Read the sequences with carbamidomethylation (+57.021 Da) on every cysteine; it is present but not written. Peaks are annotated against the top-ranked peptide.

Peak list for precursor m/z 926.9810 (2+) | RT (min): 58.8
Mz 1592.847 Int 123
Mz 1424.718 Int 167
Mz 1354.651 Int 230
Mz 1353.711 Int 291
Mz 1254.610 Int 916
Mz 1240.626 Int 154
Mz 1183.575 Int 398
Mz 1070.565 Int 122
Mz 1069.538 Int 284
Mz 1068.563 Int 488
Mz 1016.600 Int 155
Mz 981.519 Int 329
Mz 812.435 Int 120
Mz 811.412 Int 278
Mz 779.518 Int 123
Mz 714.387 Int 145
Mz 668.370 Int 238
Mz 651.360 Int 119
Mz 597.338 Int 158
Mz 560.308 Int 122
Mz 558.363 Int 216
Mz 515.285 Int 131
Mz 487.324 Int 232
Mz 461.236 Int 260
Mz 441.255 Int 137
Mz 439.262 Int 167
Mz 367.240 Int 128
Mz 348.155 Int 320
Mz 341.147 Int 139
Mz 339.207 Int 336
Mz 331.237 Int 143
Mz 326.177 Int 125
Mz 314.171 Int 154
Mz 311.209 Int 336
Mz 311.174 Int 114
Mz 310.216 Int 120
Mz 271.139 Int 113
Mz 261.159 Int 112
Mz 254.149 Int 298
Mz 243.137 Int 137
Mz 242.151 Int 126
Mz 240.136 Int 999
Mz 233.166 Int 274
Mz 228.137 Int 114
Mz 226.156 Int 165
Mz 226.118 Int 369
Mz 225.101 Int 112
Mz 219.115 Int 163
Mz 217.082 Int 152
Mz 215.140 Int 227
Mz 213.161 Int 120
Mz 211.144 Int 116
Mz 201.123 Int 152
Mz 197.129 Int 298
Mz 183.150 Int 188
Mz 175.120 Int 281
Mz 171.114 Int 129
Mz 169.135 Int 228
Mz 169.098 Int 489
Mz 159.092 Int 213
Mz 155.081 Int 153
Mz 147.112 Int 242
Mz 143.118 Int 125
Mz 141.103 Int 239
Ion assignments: 175.120 (y(1)), 811.412 (y(6)), 981.519 (y(8)), 1183.575 (y(10)), 1254.610 (y(11)), 1424.718 (y(13)), 261.159 (b(2)), 233.166 (a(2)), 240.136 (int PAA), 242.151 (int AAV)
Best candidate: FLPAAVADSGIYTCIVR
Confidence: 99%
Modified residues: only the fixed ones
Calculated monoisotopic mass: 1851.9553 Da
Mass error: -4.2 ppm
Intensity explained: 27%
Bonds covered: 7 of 16
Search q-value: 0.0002
Protein: Interleukin-1 receptor-like 1 (IL1RL1, Q01638)
Residues: 74-90
Taxon: Homo sapiens

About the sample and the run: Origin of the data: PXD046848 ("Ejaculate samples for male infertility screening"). The biological source of the sample is Homo sapiens. The sample: material: whole ejaculate; clinical group: healthy normozoospermic fertile. Peptides were produced with trypsin as the protease. The measurements were made on Q Exactive HF.